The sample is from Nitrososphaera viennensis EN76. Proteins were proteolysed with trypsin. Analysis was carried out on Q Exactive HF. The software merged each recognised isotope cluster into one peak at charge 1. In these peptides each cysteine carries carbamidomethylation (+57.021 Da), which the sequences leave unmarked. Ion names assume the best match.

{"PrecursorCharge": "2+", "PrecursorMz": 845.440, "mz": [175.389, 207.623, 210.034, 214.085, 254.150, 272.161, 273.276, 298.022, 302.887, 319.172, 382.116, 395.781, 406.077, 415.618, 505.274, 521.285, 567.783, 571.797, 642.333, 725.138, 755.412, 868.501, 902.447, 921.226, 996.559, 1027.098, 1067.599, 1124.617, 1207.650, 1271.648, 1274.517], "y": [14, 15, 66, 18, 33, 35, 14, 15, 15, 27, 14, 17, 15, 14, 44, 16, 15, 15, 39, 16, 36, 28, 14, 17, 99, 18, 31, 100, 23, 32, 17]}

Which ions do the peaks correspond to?
319.172 (y3 +GSR); 505.274 (y5 +SV); 642.333 (y6 +H); 755.412 (y7 +L); 868.501 (y8 +L); 996.559 (y10 +GA); 1067.599 (y11 +A); 1124.617 (y12 +G); 1271.648 (y13 +M(ox)); 272.161 (b3 +ASL); 1207.650 (y13-CH4SO); 254.150 (b3-H2O)

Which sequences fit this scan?
ASLFM(ox)GAGALLHSVGSR
How sure: confident, 99%

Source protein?
NADH-quinone oxidoreductase subunit L (nuoL, A0A060HJE3), residues 387 to 403.